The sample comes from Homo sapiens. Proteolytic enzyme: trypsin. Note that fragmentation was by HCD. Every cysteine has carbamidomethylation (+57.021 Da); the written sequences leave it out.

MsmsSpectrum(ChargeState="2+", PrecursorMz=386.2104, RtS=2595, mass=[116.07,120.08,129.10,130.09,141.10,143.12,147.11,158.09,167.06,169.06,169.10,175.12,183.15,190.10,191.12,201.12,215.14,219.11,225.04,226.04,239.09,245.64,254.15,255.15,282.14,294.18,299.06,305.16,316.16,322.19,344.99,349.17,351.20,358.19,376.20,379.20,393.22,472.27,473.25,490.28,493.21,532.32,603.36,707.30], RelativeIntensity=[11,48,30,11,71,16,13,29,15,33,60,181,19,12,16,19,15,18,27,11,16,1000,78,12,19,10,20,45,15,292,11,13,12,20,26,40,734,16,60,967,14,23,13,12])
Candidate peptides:
  [-17.0265]-QGLPAFR [99%]
Chemical formula: C36H54N10O9; Calculated mass: 770.4075 Da; Mass error: -1.7 ppm; Cleavages seen: 5 of 6; Precursor neutral mass: 770.406 Da; Order not fixed by the main ion series: Q1-G2
Peak identities: 120.08: imm F, 141.10: int. PA-CO, 158.09: y1-NH3, 169.06: b2, 169.10: int. PA, 175.12: y1, 191.12: int. AF-CO, 219.11: int. AF, 245.64: y4²⁺, 254.15: a3, 282.14: b3, 305.16: y2-NH3, 316.16: int. PAF, 322.19: y2, 351.20: a4, 376.20: y3-NH3, 379.20: b4, 393.22: y3, 472.27: y4-H2O, 473.25: y4-NH3, 490.28: y4, 603.36: y5